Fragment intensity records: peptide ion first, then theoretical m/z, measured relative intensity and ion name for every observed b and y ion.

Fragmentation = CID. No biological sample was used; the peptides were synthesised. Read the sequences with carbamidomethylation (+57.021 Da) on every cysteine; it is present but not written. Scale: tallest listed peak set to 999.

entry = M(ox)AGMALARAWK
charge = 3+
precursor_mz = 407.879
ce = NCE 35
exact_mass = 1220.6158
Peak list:
(147.113 : 15) (y1)
(167.100 : 1) (y2(2+))
(219.080 : 82) (b2)
(276.101 : 18) (b3)
(280.669 : 11) (y4(2+))
(316.187 : 67) (y5(2+))
(333.192 : 11) (y2)
(372.729 : 312) (y6(2+))
(408.248 : 1) (y7(2+))
(409.704 : 1) (b8(2+))
(445.223 : 8) (b9(2+))
(473.768 : 81) (y8(2+))
(478.179 : 14) (b5)
(502.279 : 999) (y9(2+))
(537.797 : 353) (y10(2+))
(538.262 : 353) (b10(2+))
(560.330 : 17) (y4)
(591.263 : 2) (b6)
(631.367 : 23) (y5)
(662.300 : 1) (b7)
(744.452 : 1) (y6)
(815.489 : 3) (y7)
(818.401 : 2) (b8)
(889.438 : 4) (b9)
(946.529 : 1) (y8)
END

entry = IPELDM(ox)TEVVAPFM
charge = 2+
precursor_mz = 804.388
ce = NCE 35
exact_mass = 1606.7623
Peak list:
(297.127 : 45) (y2)
(340.187 : 3) (b3)
(394.180 : 541) (y3)
(453.271 : 2) (b4)
(465.217 : 243) (y4)
(564.285 : 73) (y5)
(568.298 : 11) (b5)
(663.353 : 31) (y6)
(715.333 : 24) (b6)
(792.396 : 9) (y7)
(816.381 : 7) (b7)
(893.444 : 25) (y8)
(945.423 : 37) (b8)
(1044.492 : 94) (b9)
(1143.560 : 390) (b10)
(1155.506 : 6) (y10)
(1214.597 : 999) (b11)
(1268.590 : 5) (y11)
(1311.650 : 3) (b12)
END

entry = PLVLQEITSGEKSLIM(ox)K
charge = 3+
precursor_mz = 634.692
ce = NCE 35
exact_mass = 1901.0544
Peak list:
(204.120 : 1) (y3(2+))
(211.144 : 99) (b2)
(294.148 : 13) (y2)
(310.213 : 74) (b3)
(368.225 : 5) (y6(2+))
(407.232 : 10) (y3)
(423.297 : 28) (b4)
(432.747 : 4) (y7(2+))
(461.257 : 15) (y8(2+))
(504.773 : 35) (y9(2+))
(520.316 : 15) (y4)
(551.355 : 28) (b5)
(555.297 : 37) (y10(2+))
(607.348 : 55) (y5)
(611.839 : 52) (y11(2+))
(648.364 : 5) (b12(2+))
(676.361 : 98) (y12(2+))
(680.398 : 30) (b6)
(735.443 : 19) (y6)
(740.390 : 199) (y13(2+))
(748.422 : 8) (b14(2+))
(793.482 : 36) (b7)
(796.932 : 506) (y14(2+))
(804.964 : 8) (b15(2+))
(846.466 : 999) (y15(2+))
(864.486 : 5) (y7)
(878.482 : 9) (b16(2+))
(894.529 : 20) (b8)
(903.008 : 157) (y16(2+))
(921.507 : 13) (y8)
(981.562 : 4) (b9)
(1008.539 : 12) (y9)
(1038.583 : 3) (b10)
(1109.587 : 22) (y10)
(1167.626 : 7) (b11)
(1222.671 : 5) (y11)
(1351.714 : 4) (y12)
(1382.753 : 1) (b13)
(1495.837 : 3) (b14)
(1608.921 : 1) (b15)
END

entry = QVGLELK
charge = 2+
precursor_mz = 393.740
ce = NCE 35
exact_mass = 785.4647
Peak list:
(147.113 : 159) (y1)
(228.134 : 209) (b2)
(260.197 : 887) (y2)
(280.176 : 114) (y5(2+))
(285.156 : 6) (b3)
(389.239 : 80) (y3)
(502.324 : 68) (y4)
(527.282 : 275) (b5)
(559.345 : 999) (y5)
(640.366 : 50) (b6)
(658.413 : 34) (y6)
END

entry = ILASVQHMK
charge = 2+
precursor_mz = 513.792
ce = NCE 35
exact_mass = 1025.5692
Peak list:
(147.113 : 12) (y1)
(227.175 : 240) (b2)
(272.139 : 31) (y4(2+))
(278.153 : 52) (y2)
(298.213 : 69) (b3)
(375.219 : 7) (b7(2+))
(385.245 : 33) (b4)
(400.708 : 540) (y7(2+))
(415.212 : 84) (y3)
(440.739 : 38) (b8(2+))
(457.250 : 350) (y8(2+))
(484.313 : 52) (b5)
(543.271 : 103) (y4)
(612.372 : 32) (b6)
(642.339 : 103) (y5)
(729.371 : 232) (y6)
(749.430 : 79) (b7)
(800.408 : 999) (y7)
(880.471 : 102) (b8)
(913.492 : 53) (y8)
END

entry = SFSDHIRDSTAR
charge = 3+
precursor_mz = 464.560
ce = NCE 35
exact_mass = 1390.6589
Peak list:
(175.119 : 3) (y1)
(235.108 : 50) (b2)
(246.156 : 1) (y2)
(275.135 : 1) (y5(2+))
(322.140 : 9) (b3)
(344.158 : 1) (b6(2+))
(347.204 : 3) (y3)
(353.186 : 27) (y6(2+))
(409.728 : 24) (y7(2+))
(422.209 : 9) (b7(2+))
(434.236 : 19) (y4)
(437.167 : 8) (b4)
(478.257 : 96) (y8(2+))
(479.723 : 15) (b8(2+))
(523.239 : 3) (b9(2+))
(535.771 : 75) (y9(2+))
(549.263 : 8) (y5)
(573.762 : 1) (b10(2+))
(574.226 : 9) (b5)
(579.286 : 999) (y10(2+))
(609.281 : 5) (b11(2+))
(652.821 : 33) (y11(2+))
(687.310 : 7) (b6)
(705.364 : 1) (y6)
(843.411 : 1) (b7)
END

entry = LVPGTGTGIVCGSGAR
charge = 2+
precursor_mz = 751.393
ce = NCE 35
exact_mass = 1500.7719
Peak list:
(213.160 : 1) (b2)
(246.156 : 1) (y2)
(303.178 : 2) (y3)
(310.213 : 1) (b3)
(367.234 : 1) (b4)
(390.210 : 1) (y4)
(410.211 : 2) (y8(2+))
(447.231 : 4) (y5)
(468.282 : 2) (b5)
(489.245 : 1) (y10(2+))
(517.756 : 1) (y11(2+))
(525.303 : 3) (b6)
(568.280 : 1) (y12(2+))
(596.791 : 1) (y13(2+))
(607.262 : 10) (y6)
(626.351 : 6) (b7)
(645.317 : 999) (y14(2+))
(683.372 : 2) (b8)
(694.851 : 4) (y15(2+))
(706.330 : 16) (y7)
(796.456 : 6) (b9)
(819.414 : 2) (y8)
(876.436 : 9) (y9)
(895.525 : 7) (b10)
(977.483 : 7) (y10)
(1034.505 : 10) (y11)
(1055.555 : 3) (b11)
(1112.577 : 3) (b12)
(1135.552 : 3) (y12)
(1192.574 : 2) (y13)
(1199.609 : 2) (b13)
(1256.630 : 2) (b14)
(1289.627 : 24) (y14)
(1327.667 : 1) (b15)
END

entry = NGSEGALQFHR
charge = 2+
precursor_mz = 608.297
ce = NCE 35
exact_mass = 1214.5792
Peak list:
(172.072 : 21) (b2)
(175.119 : 62) (y1)
(259.104 : 106) (b3)
(312.178 : 320) (y2)
(386.217 : 25) (y6(2+))
(388.146 : 103) (b4)
(414.727 : 65) (y7(2+))
(445.168 : 18) (b5)
(459.246 : 706) (y3)
(479.249 : 213) (y8(2+))
(516.205 : 165) (b6)
(521.241 : 75) (b10(2+))
(522.765 : 224) (y9(2+))
(551.275 : 430) (y10(2+))
(587.305 : 664) (y4)
(629.289 : 114) (b7)
(700.389 : 689) (y5)
(757.348 : 164) (b8)
(771.426 : 209) (y6)
(828.448 : 999) (y7)
(904.416 : 134) (b9)
(957.490 : 389) (y8)
(1041.475 : 304) (b10)
(1044.522 : 96) (y9)
(1101.544 : 11) (y10)
END

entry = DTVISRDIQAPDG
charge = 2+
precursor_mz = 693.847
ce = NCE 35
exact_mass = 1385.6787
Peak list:
(217.082 : 1) (b2)
(288.119 : 522) (y3)
(316.150 : 22) (b3)
(359.156 : 346) (y4)
(394.201 : 2) (b7(2+))
(429.234 : 28) (b4)
(436.217 : 2) (y8(2+))
(450.743 : 1) (b8(2+))
(487.215 : 109) (y5)
(514.772 : 6) (b9(2+))
(516.266 : 9) (b5)
(536.275 : 22) (y10(2+))
(550.291 : 39) (b10(2+))
(585.809 : 28) (y11(2+))
(598.817 : 70) (b11(2+))
(600.299 : 25) (y6)
(636.333 : 7) (y12(2+))
(656.331 : 79) (b12(2+))
(672.367 : 35) (b6)
(715.326 : 15) (y7)
(787.394 : 17) (b7)
(871.427 : 25) (y8)
(900.479 : 253) (b8)
(958.459 : 99) (y9)
(1028.537 : 629) (b9)
(1071.543 : 46) (y10)
(1099.574 : 999) (b10)
(1170.611 : 4) (y11)
(1196.627 : 1) (b11)
END

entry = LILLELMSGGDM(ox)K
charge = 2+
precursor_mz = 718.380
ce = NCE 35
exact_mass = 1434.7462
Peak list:
(227.175 : 120) (b2)
(294.148 : 26) (y2)
(340.259 : 199) (b3)
(371.149 : 79) (y7(2+))
(409.175 : 246) (y3)
(453.344 : 128) (b4)
(466.197 : 172) (y4)
(492.212 : 86) (y9(2+))
(523.218 : 636) (y5)
(582.386 : 245) (b5)
(605.296 : 641) (y11(2+))
(610.250 : 953) (y6)
(661.838 : 646) (y12(2+))
(695.470 : 999) (b6)
(741.291 : 588) (y7)
(826.511 : 614) (b7)
(854.375 : 441) (y8)
(913.543 : 405) (b8)
(970.564 : 167) (b9)
(983.417 : 504) (y9)
(1027.586 : 276) (b10)
(1096.501 : 349) (y10)
(1142.613 : 99) (b11)
(1209.585 : 214) (y11)
(1289.648 : 268) (b12)
END

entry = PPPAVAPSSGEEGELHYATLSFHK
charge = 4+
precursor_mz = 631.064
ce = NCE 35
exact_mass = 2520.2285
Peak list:
(195.113 : 8) (b2)
(211.124 : 4) (y5(3+))
(216.124 : 14) (y3(2+))
(244.806 : 14) (y6(3+))
(268.485 : 10) (y7(3+))
(284.172 : 17) (y2)
(292.166 : 7) (b3)
(363.203 : 52) (b4)
(366.706 : 23) (y6(2+))
(368.526 : 8) (y9(3+))
(402.224 : 6) (y7(2+))
(406.221 : 13) (y10(3+))
(431.240 : 26) (y3)
(449.235 : 13) (y11(3+))
(462.271 : 247) (b5)
(468.242 : 39) (y12(3+))
(511.256 : 43) (y13(3+))
(518.272 : 59) (y4)
(533.308 : 794) (b6)
(552.285 : 65) (y9(2+))
(573.278 : 174) (y15(3+))
(602.288 : 235) (y16(3+))
(608.827 : 71) (y10(2+))
(663.650 : 999) (y18(3+))
(673.349 : 45) (y11(2+))
(687.329 : 120) (y19(3+))
(701.859 : 308) (y12(2+))
(717.393 : 94) (b8)
(720.352 : 9) (y20(3+))
(732.404 : 43) (y6)
(744.031 : 26) (y21(3+))
(766.381 : 403) (y13(2+))
(776.382 : 129) (y22(3+))
(778.373 : 29) (b16(2+))
(792.382 : 39) (b23(3+))
(803.441 : 51) (y7)
(804.425 : 75) (b9)
(808.733 : 30) (y23(3+))
(830.902 : 220) (y14(2+))
(859.413 : 427) (y15(2+))
(859.905 : 427) (b17(2+))
(861.446 : 91) (b10)
(895.423 : 32) (b18(2+))
(902.929 : 237) (y16(2+))
(946.445 : 105) (y17(2+))
(966.504 : 18) (y8)
(990.489 : 40) (b11)
(994.971 : 194) (y18(2+))
(1002.489 : 6) (b20(2+))
(1030.490 : 7) (y19(2+))
(1103.563 : 9) (y9)
(1115.542 : 15) (y21(2+))
(1119.532 : 5) (b12)
(1119.539 : 5) (b22(2+))
(1176.553 : 2) (b13)
(1188.069 : 1) (b23(2+))
(1345.690 : 1) (y11)
END

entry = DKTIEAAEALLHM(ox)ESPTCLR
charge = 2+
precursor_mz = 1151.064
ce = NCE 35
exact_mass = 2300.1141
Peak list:
(345.177 : 16) (b3)
(448.234 : 39) (y3)
(458.261 : 22) (b4)
(549.281 : 21) (y4)
(578.316 : 12) (b11(2+))
(587.304 : 73) (b5)
(630.297 : 16) (y10(2+))
(646.334 : 418) (y5)
(658.341 : 92) (b6)
(720.364 : 10) (b13(2+))
(722.358 : 13) (y12(2+))
(729.378 : 82) (b7)
(733.366 : 666) (y6)
(822.398 : 48) (y14(2+))
(828.401 : 14) (b15(2+))
(857.916 : 38) (y15(2+))
(858.420 : 143) (b8)
(862.409 : 348) (y7)
(922.438 : 103) (y16(2+))
(927.451 : 50) (b17(2+))
(929.457 : 215) (b9)
(978.979 : 230) (y17(2+))
(1007.466 : 34) (b18(2+))
(1009.444 : 458) (y8)
(1029.503 : 196) (y18(2+))
(1042.542 : 434) (b10)
(1064.008 : 47) (b19(2+))
(1093.551 : 999) (y19(2+))
(1155.626 : 189) (b11)
END

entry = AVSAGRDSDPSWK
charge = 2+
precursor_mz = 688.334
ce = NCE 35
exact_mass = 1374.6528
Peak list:
(258.145 : 2) (b3)
(271.656 : 1) (b6(2+))
(329.169 : 1) (b7(2+))
(329.182 : 1) (b4)
(333.192 : 35) (y2)
(372.685 : 4) (b8(2+))
(386.203 : 1) (b5)
(417.685 : 2) (y7(2+))
(420.224 : 11) (y3)
(430.199 : 17) (b9(2+))
(517.277 : 794) (y4)
(522.241 : 1) (b11(2+))
(524.246 : 1) (y9(2+))
(542.305 : 8) (b6)
(559.765 : 3) (y10(2+))
(603.281 : 19) (y11(2+))
(615.281 : 5) (b12(2+))
(632.304 : 4) (y5)
(652.815 : 9) (y12(2+))
(657.331 : 36) (b7)
(719.336 : 21) (y6)
(744.363 : 6) (b8)
(834.363 : 3) (y7)
(859.390 : 999) (b9)
(956.443 : 3) (b10)
(990.464 : 3) (y8)
(1043.475 : 24) (b11)
(1047.485 : 3) (y9)
(1118.522 : 2) (y10)
(1205.555 : 8) (y11)
(1229.555 : 26) (b12)
END